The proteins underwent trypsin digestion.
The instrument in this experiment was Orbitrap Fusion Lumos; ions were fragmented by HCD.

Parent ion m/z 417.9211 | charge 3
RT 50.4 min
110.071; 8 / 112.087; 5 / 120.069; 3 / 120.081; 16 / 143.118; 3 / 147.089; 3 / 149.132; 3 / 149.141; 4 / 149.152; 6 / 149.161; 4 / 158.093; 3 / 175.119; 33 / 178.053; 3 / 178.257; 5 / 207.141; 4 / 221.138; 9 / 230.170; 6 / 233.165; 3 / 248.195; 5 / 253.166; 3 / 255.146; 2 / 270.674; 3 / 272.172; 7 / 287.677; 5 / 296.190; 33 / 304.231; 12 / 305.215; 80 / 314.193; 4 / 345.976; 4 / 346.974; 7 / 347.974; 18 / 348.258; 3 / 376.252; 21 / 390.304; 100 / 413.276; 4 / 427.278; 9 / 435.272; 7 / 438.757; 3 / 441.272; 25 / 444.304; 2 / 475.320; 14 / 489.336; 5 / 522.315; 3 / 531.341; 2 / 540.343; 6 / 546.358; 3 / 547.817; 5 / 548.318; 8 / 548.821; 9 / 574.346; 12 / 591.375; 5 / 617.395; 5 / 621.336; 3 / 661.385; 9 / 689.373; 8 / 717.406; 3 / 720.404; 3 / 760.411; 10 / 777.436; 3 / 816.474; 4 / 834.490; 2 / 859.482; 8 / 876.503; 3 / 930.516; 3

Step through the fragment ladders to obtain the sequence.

Taking the precursor at m/z 417.9211 with its charge of 3+, we get a neutral mass of 1250.741 Da.

Start at 19.018 (water plus a proton) and follow the y series from the C-terminus:
y1 175.119: +156.101 = R
y3 444.304: +269.185 = a gap, perhaps L/I + R
y4 591.375: +147.071 = F
y ion 777.436: +186.061 = a gap, perhaps W, or A + D, or E + G
y ion 876.503: +99.067 = V
How far from the last y ion to MH+? 375.25 = A with the terminal +304.21

b-ion series, N-terminus onward, starting at 1.007 (a proton):
b1 376.252: +375.245 = A with the terminal +304.21
b2 475.320: +99.068 = V
b3 546.358: +71.038 = A
b4 661.385: +115.027 = D

Sequence with mass gaps: (+304.21)-AVADF<gap 269.185>R.

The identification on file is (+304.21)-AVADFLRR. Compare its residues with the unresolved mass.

The gap of 269.185 is LR, calculated 269.185.
Total: 1250.742 Da calculated, 1250.741 Da from the precursor.

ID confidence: high
Peak annotations:
112.087  imm(R-NH3)
120.081  imm(F)
158.093  y1-NH3
175.119  y1
287.677  y4-NH3++
296.190  y4++
305.215  whole tag
314.193  y2-NH3
348.258  a1
376.252  b1
427.278  y3-NH3
438.757  y7++
444.304  y3
475.320  b2
546.358  b3
574.346  y4-NH3
591.375  y4
661.385  b4
689.373  y5-NH3
760.411  y6-NH3
777.436  y6
859.482  y7-NH3
876.503  y7